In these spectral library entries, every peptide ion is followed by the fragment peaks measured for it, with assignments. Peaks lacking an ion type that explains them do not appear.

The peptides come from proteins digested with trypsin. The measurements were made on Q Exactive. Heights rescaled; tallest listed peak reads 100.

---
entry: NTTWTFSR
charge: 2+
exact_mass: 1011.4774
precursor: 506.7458
m_z: [158.092,159.091,175.118,188.102,198.087,199.070,216.097,245.124,260.138,262.150,288.132,299.134,392.189,409.217,510.264,678.332,696.342,797.389]
I: [9,28,27,37,12,11,42,13,9,14,9,16,11,31,95,6,100,88]
annotation: ["y1-NH3","immonium W","y1","a2","b2-H2O","b2-NH3","b2","y2-NH3","TW-CO internal","y2","TW internal","b3-H2O","y3-NH3","y3","y4","y5-H2O","y5","y6"]
Est. probability: 99%

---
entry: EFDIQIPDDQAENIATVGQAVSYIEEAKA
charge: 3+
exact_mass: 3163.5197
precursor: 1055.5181
m_z: [200.138,201.122,218.148,242.148,243.132,289.184,357.174,374.132,392.143,418.226,456.170,477.231,487.212,505.225,527.206,547.268,615.274,633.282,656.245,660.353,728.357,746.365,823.416,910.448,1009.512,1080.554,1265.629,1364.681,1465.734,1536.774]
I: [26,34,36,31,26,20,29,43,73,18,26,20,29,42,28,36,23,77,42,26,21,88,20,57,40,34,100,24,29,37]
annotation: ["y2-H2O","y2-NH3","y2","IQ internal","IE internal","y3","DIQ internal","b3-H2O","b3","y4","PDDQ internal","a4","b4-H2O","b4","PDDQA internal","y5","b5-H2O","b5","PDDQAE internal","y6","b6-H2O","b6","y7","y8","y9","y10","y12","y13","y14","y15"]
Est. probability: 99%

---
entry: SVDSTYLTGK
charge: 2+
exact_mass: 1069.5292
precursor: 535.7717
m_z: [159.112,187.107,204.132,237.122,265.116,305.182,418.264,581.323,682.367,769.406,884.431]
I: [100,19,5,6,4,23,5,7,11,6,33]
annotation: ["a2","b2","y2","TY-CO internal","TY internal","y3","y4","y5","y6","y7","y8"]
Est. probability: 99%